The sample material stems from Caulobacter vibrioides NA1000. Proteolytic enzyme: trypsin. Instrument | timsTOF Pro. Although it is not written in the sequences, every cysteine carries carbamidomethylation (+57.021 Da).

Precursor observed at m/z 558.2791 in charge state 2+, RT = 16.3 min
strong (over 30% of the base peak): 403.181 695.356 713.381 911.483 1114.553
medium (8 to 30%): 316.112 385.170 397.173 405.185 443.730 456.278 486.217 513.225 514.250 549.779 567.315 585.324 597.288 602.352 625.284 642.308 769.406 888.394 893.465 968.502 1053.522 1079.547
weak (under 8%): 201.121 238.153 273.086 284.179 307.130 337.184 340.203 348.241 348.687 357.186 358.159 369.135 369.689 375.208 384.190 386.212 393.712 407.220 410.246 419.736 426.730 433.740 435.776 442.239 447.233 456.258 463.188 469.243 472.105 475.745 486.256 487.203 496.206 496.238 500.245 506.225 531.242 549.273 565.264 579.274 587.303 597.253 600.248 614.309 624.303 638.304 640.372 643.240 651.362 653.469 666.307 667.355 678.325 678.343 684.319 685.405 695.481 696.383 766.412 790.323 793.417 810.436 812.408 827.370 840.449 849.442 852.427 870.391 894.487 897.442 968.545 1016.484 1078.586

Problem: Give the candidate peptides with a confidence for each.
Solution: VKVEEQPTGE
Match probability: 0.99

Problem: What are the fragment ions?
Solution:
* 403.181 = y4
* 713.381 = b6
* 911.483 = b8
* 893.465 = b8-H2O
* 585.324 = b5
* 385.170 = y4-H2O
* 968.502 = b9
* 456.278 = b4
* 486.217 = int VEEQ
* 513.225 = y5-H2O
* 888.394 = y8
* 567.315 = b5-H2O
* 486.256 = int KVEE
* 793.417 = b7-NH3
* 531.242 = y5
* 810.436 = b7
* 870.391 = y8-H2O
* 358.159 = int VEE
* 447.233 = b8-H2O^2+
* 384.190 = int QPTG
* 1016.484 = y9
* 549.273 = p-H2O^2+
* 475.745 = b9-H2O^2+

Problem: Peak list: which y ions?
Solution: y4, y5, y8 and y9.

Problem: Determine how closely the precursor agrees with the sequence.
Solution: The error is -6.2 ppm, given a calculated m/z of 558.2826.

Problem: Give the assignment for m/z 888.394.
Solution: What appears at m/z 888.394 is y8, namely the last 8 residues (VEEQPTGE), charge 1+.

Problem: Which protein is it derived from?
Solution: Outer membrane protein assembly factor BamA (bamA, A0A0H3C9L0), residues 431 to 440.